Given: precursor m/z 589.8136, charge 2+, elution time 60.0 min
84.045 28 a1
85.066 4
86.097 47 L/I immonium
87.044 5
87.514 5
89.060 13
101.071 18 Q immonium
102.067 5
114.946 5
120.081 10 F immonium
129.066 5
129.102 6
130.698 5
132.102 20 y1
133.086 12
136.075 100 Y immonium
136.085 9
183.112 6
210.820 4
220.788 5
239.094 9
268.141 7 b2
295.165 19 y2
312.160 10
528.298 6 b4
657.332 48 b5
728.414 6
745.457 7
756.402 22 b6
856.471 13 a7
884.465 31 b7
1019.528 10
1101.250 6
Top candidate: (pyro)-QRFLEVQYL
Certainty: 99%
Other contenders: none in contention
PTMs: cyclisation to pyroglutamate on the N-terminus
Elemental formula: C56H83N13O15
Monoisotopic mass: 1177.6132 Da
Precursor mass error: -0.4 ppm
Explained intensity: 73%
From protein: Plectin (PLEC, Q15149)
Location: 4522-4530
Organism: Homo sapiens
Stretches of unproven order: Q1-R2, F3-L4

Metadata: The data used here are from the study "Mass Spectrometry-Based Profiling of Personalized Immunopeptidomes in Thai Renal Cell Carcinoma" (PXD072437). Species of origin: Homo sapiens. Recorded for this sample: material: kidney tumour tissue; clinical group: renal cell carcinoma; extract: HLA class I immunopeptides (W6/32 immunoprecipitation); fraction: 6. Was there a digestion step? No, the peptides were measured without protease treatment. Which instrument? Q Exactive HF.